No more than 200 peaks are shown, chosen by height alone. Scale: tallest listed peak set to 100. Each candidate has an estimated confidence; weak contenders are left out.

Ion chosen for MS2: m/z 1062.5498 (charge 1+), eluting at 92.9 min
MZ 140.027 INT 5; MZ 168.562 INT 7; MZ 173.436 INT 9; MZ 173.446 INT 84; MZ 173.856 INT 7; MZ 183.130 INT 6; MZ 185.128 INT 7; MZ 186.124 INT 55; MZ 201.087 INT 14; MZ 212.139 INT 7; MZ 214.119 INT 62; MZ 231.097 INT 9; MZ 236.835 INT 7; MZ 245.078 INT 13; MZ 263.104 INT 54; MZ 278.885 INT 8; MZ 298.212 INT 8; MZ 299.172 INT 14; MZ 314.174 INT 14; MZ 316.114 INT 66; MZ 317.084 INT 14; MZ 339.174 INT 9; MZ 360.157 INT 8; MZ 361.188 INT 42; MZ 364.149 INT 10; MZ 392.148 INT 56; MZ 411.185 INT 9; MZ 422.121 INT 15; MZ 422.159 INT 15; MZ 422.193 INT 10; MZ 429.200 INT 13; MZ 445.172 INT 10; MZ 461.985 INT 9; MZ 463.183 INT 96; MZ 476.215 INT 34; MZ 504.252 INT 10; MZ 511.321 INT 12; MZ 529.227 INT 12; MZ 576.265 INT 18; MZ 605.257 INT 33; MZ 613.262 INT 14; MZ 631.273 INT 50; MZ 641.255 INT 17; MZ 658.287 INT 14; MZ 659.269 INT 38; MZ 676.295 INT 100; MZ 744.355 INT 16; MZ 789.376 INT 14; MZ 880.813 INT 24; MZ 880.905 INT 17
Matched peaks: 186.124: a2 | 214.119: b2 | 298.212: internal-AIL | 314.174: internal-EAI | 316.114: internal-DEA | 361.188: b3 | 392.148: internal-FDE | 429.200: internal-DEAI | 463.183: internal-FDEA | 476.215: b4 | 605.257: b5 | 658.287: b6-H2O | 659.269: b6-NH3 | 676.295: b6 | 789.376: b7
Potential peptides:
* NVFDEAILAA, probability 0.99
Formula: C48H75N11O16 | Precursor error: +3.0 ppm | Intensity explained: 54% | Backbone bonds with an ion: 6 of 9 | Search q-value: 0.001 | Protein match: Cell division control protein 42 homolog (CDC42, P60953) | Organism: Homo sapiens | Residues whose order the peaks leave open: N1-V2, L8-A10

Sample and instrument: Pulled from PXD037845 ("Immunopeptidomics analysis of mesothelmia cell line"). Organism of origin: Homo sapiens. Protease treatment was omitted before the peptides were measured. Instrument = Orbitrap Fusion.